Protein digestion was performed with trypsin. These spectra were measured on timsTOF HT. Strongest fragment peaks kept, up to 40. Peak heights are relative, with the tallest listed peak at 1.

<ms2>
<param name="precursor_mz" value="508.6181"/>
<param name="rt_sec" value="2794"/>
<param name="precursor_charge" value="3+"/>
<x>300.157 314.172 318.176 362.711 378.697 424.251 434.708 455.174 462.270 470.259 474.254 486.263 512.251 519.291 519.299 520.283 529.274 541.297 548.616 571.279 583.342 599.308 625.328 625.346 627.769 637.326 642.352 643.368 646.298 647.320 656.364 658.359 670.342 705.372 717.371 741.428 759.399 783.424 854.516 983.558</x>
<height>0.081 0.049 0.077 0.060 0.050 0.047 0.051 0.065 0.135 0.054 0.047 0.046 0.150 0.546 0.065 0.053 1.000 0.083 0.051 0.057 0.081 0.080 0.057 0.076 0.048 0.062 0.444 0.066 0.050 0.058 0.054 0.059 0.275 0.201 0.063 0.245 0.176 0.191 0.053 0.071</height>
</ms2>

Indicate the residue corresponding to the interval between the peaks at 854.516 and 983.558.
Subtraction gives 129.042, which matches the residue mass of glutamate (E) (129.043).

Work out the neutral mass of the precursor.
Result 1522.832 Da; calc: (m/z − 1.00728) × 3.

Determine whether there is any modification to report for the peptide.
Modifications to report: none.

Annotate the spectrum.
y3 (318.176); y5 (529.274); y6 (642.352); y7 (741.428); y8 (854.516); y9 (983.558); b5 (470.259); b6 (541.297); b7 (670.342); b8 (783.424); y5-NH3 (512.251); y6-NH3 (625.328); y10-NH3 2+ (519.291); internal-GEI (300.157); internal-EIA (314.172)

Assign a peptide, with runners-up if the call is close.
1) AVGEIAEIVLPNGNK (99%)

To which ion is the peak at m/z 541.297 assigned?
What appears at m/z 541.297 is b6, namely the first 6 residues (AVGEIA), charge 1+.